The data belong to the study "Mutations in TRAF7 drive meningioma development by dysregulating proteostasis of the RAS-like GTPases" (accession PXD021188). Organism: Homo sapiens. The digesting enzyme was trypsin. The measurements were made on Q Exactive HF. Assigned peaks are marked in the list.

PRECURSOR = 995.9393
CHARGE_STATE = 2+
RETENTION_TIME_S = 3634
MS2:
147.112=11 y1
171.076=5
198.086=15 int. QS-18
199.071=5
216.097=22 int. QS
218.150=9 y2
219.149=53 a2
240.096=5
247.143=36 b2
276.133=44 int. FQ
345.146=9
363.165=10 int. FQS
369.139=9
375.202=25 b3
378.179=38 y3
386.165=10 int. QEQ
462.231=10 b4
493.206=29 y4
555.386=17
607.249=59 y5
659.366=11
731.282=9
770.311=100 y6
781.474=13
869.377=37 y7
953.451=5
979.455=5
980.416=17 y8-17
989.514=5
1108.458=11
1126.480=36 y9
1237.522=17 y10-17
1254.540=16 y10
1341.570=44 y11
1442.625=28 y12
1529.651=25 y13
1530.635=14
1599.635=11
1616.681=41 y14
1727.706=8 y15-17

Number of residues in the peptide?
17 residues in total.

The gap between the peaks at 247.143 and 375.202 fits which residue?
The gap amounts to 128.059; the matching residue is glutamine (Q) at residue mass 128.059.

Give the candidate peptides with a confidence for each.
VFQSSTSQEQVYNDC(cam)AK
Match probability: 99%
Alternative assignments: none found